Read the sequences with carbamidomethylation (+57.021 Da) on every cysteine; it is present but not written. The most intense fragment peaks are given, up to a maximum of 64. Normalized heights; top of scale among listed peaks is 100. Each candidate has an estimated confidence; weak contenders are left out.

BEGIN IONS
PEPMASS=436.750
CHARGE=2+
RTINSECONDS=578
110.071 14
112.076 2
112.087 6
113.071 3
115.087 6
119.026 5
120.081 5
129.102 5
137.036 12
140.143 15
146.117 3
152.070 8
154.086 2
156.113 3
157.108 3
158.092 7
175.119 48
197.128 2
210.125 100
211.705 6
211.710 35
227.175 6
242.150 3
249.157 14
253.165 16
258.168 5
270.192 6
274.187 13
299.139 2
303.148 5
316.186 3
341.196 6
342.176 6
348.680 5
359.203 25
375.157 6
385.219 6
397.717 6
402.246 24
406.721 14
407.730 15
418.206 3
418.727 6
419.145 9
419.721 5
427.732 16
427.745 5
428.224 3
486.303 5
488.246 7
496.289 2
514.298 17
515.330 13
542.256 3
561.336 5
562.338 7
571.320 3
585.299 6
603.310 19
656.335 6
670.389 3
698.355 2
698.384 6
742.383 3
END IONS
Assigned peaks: y1 175.119 | y5 603.310 | b2 270.192 | b5 585.299 | b6 698.384 | y1-H2O 157.108 | y1-NH3 158.092 | b2-NH3 253.165 | a6 670.389 | p-H2O²⁺ 427.745 | immonium R-NH3 112.087
Best candidate: RLEGELR
Est. probability: 0.80
Measured neutral mass: 871.485 Da

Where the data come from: Experimental condition: material: paint reconstruction (mock-up). Proteolysis was carried out with trypsin. Fragmentation was done with HCD.